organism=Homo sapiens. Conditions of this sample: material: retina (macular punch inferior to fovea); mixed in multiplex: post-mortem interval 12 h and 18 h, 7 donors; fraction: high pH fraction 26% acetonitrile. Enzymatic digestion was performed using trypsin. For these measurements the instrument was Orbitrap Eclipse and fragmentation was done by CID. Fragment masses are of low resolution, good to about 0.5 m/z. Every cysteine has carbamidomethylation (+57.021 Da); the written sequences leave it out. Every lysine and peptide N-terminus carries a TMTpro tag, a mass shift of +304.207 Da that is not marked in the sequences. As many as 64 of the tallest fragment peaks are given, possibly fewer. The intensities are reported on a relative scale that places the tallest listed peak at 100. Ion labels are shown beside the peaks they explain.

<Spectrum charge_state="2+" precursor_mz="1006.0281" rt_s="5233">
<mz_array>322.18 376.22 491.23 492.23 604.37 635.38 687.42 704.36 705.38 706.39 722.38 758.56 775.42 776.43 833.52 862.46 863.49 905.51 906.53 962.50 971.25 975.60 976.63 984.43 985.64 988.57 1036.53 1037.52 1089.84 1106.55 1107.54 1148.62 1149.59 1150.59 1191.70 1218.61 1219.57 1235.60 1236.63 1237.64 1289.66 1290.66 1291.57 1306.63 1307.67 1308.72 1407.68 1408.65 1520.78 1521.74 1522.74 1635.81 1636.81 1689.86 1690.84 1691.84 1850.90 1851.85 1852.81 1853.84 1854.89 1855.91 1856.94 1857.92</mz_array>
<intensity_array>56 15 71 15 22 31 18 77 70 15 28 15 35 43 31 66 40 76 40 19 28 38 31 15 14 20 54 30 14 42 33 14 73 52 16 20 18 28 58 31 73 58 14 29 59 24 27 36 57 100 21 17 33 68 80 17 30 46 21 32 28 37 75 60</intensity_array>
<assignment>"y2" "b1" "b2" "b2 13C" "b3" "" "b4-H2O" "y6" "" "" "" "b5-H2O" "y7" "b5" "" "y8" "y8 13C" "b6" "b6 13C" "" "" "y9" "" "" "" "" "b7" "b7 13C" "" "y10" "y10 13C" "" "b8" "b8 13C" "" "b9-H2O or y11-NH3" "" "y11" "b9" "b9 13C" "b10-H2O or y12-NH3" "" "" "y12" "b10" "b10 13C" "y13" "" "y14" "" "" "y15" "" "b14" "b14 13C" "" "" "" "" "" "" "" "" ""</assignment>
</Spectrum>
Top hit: ADLTAEMISAPLGDFR
ID confidence: 99%
Runners-up: nothing close
Modified residues: only the fixed ones
Mass error: -0.0 ppm
Share of listed intensity explained: 60%
Backbone bonds with an ion: 11 of 15
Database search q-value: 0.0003
From protein: Cdc42 effector protein 4 (CDC42EP4, Q9H3Q1)
Location: 20-35
Measured neutral mass: 2010.042 Da